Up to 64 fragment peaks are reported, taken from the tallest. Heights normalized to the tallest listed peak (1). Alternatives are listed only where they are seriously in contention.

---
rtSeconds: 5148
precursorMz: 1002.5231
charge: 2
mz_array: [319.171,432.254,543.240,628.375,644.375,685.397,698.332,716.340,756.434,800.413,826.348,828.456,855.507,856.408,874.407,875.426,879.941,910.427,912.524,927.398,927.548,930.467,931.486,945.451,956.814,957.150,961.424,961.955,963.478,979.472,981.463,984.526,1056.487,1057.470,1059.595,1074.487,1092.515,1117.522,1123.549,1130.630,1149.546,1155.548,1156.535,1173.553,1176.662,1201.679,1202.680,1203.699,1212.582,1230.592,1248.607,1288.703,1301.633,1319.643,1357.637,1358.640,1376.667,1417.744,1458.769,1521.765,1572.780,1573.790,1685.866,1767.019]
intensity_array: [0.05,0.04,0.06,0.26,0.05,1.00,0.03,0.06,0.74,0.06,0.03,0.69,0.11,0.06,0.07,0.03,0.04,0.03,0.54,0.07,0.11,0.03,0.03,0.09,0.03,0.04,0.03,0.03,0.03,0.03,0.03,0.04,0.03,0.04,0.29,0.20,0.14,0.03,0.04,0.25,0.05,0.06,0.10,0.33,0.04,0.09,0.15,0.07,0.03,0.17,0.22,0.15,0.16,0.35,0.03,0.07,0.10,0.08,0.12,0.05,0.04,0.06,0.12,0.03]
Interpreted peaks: 319.17 y3 | 432.25 y4 | 628.38 y6 | 685.40 y7 | 756.43 y8 | 855.51 y9 | 912.52 y10 | 1059.60 y11 | 1130.63 y12 | 1201.68 y13 | 1288.70 y14 | 1417.74 y15 | 716.34 b7 | 874.41 b9 | 945.45 b10 | 1092.52 b11 | 1149.55 b12 | 1248.61 b13 | 1319.64 b14 | 1376.67 b15 | 1572.78 b17 | 1685.87 b18 | 698.33 b7-H2O | 856.41 b9-H2O | 1230.59 b13-H2O | 1301.63 b14-H2O | 1358.64 b15-H2O | 1573.79 b17 iso1
Putative peptide: LSEGSLESAAFGVAGPVISGR, very high, 99%
Chemical formula: C87H142N24O30
Precursor mass error: -0.4 ppm
Matched intensity: 66%
Bond coverage: 12 of 20
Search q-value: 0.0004
Neutral mass: 2003.032 Da
Order not fixed by the main ion series: L1-L6, P16-V17, S19-R21

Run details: Cleaved with trypsin. Setup: LTQ Orbitrap Velos, CID.